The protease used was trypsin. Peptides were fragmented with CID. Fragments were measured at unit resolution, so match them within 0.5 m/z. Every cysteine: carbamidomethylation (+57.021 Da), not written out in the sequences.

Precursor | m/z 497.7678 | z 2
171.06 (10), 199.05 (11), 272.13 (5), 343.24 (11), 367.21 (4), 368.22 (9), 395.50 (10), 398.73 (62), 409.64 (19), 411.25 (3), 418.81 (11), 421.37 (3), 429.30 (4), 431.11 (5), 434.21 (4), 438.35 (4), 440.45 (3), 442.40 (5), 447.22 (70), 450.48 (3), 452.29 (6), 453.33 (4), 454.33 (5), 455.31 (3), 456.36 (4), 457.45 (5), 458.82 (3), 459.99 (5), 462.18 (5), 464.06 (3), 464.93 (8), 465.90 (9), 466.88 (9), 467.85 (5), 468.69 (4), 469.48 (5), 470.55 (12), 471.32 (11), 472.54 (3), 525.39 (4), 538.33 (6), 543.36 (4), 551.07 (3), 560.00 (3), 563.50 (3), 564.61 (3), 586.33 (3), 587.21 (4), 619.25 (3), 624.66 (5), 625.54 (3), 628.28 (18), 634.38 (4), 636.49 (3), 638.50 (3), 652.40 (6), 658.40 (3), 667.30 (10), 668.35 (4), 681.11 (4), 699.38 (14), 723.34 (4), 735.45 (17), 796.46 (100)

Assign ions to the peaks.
{"y2 +PR": 272.13, "y3 +A": 343.24, "y4 +V": 442.40, "y6 +EG": 628.28, "y7 +A": 699.38, "y8 +P": 796.46, "y8^2+": 398.73, "y9^2+ +P": 447.22, "b2 +TP": 199.05, "b4 +PA": 367.21, "b7 +EGV": 652.40, "b8 +A": 723.34, "b7-H2O": 634.38, "a2": 171.06}

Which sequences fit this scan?
* TPPAEGVAPR - very strong, 99%

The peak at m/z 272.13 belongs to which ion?
The peak at m/z 272.13 is assigned to y2, which represents the last 2 residues (PR), charge 1+.